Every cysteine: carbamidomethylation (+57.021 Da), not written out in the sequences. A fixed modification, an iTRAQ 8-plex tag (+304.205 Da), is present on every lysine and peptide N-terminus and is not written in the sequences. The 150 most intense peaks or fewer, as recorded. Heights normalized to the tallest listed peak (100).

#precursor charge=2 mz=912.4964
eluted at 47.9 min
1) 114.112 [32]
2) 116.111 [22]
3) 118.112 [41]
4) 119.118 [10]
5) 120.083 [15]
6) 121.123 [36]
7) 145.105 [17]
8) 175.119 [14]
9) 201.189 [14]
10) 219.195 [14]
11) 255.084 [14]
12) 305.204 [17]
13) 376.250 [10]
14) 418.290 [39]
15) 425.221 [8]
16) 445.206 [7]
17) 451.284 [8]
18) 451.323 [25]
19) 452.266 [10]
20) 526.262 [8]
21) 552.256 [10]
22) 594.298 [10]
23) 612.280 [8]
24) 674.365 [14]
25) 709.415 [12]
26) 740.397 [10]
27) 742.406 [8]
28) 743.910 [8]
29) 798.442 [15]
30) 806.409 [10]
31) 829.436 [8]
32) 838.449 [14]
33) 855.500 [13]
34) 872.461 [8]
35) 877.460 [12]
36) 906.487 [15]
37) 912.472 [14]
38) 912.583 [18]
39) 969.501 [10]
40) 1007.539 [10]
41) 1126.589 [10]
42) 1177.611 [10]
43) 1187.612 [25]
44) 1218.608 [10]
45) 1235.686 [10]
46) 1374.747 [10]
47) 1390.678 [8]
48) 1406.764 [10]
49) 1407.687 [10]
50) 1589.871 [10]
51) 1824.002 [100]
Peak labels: 451.323 y1 | 855.500 y4 | 418.290 b1 | 709.415 b3 | 838.449 b4 | 969.501 b5 | 1187.612 b7 | 1824.002 precursor | 114.112 reporter | 116.111 reporter | 118.112 reporter | 119.118 reporter | 121.123 reporter
First choice: LYQEMFAWK [0.99]
Modified residues: only the fixed ones
Monoisotopic mass: 1822.9901 Da
Precursor mass error: -6.5 ppm
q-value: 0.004
Protein match: AAA+ ATPase domain-containing protein (DYNC1H1, A0ABI7XU61)
Neutral mass: 1822.978 Da

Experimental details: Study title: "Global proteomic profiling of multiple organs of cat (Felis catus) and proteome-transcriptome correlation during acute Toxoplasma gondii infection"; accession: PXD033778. Sample organism: Felis catus. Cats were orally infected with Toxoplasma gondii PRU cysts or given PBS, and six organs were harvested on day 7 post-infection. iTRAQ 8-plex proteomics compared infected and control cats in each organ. Experimental condition: time: 7 days post-infection. Cleavage enzyme: trypsin. Acquisition was done on TripleTOF 5600.